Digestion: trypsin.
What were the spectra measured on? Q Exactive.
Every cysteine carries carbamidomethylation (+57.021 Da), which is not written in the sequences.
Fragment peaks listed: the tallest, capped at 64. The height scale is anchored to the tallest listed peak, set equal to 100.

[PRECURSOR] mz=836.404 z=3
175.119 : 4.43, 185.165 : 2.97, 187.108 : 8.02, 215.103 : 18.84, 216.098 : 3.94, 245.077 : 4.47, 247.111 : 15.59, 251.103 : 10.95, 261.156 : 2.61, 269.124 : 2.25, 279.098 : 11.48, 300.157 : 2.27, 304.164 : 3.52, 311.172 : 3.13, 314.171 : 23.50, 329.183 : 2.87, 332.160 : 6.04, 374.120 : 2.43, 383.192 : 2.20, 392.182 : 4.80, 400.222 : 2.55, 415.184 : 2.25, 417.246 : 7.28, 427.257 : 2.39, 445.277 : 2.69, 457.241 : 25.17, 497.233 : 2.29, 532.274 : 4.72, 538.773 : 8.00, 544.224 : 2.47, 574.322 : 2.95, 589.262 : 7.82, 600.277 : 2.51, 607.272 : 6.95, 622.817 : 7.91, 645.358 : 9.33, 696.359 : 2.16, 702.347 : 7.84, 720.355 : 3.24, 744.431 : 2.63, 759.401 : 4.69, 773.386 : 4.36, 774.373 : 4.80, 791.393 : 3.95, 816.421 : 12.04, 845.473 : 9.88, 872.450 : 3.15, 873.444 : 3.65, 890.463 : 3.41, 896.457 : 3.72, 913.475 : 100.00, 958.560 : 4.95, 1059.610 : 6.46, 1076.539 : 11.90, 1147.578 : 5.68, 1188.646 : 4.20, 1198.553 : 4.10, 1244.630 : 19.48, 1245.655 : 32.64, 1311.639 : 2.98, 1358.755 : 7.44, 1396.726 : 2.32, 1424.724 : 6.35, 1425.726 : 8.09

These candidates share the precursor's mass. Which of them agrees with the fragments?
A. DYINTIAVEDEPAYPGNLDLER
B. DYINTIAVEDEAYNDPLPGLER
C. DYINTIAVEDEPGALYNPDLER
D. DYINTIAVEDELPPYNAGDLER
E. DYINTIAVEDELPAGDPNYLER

Candidate A. Matches (b and y ions) = 20 for A, 12 for B, 13 for C, 13 for D and 11 for E.

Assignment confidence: 0.99
Annotation: 175.12 (y1), 216.10 (internal NT), 245.08 (internal ED), 251.10 (a2), 269.12 (internal PGN), 279.10 (b2), 300.16 (internal AVE), 304.16 (y2), 311.17 (internal INT-H2O), 329.18 (internal INT), 332.16 (internal PAY), 374.12 (internal EDE), 392.18 (b3), 400.22 (y3-NH3), 415.18 (internal AVED), 417.25 (y3), 457.24 (y8++), 497.23 (internal PGNLD), 532.27 (y4), 538.77 (y9++), 589.26 (b5-H2O), 600.28 (internal PAYPGN), 607.27 (b5), 622.82 (y11++), 645.36 (y5), 702.35 (b6-H2O), 720.36 (b6), 759.40 (y6), 773.39 (b7-H2O), 774.37 (b7-NH3), 791.39 (b7), 816.42 (y7), 872.45 (b8-H2O), 873.44 (b8-NH3), 890.46 (b8), 913.48 (y8), 1076.54 (y9), 1147.58 (y10), 1244.63 (y11)
Further peaks fit a co-eluting peptide: DVVIGETITVAELANK, 2+, precursor 836.46. Ions: 215.10 (b2), 261.16 (y2), 314.17 (b3), 427.26 (b4), 445.28 (y4), 574.32 (y5), 744.43 (y7), 845.47 (y8), 958.56 (y9), 1059.61 (y10), 1188.65 (y11), 1245.66 (y12), 1358.76 (y13)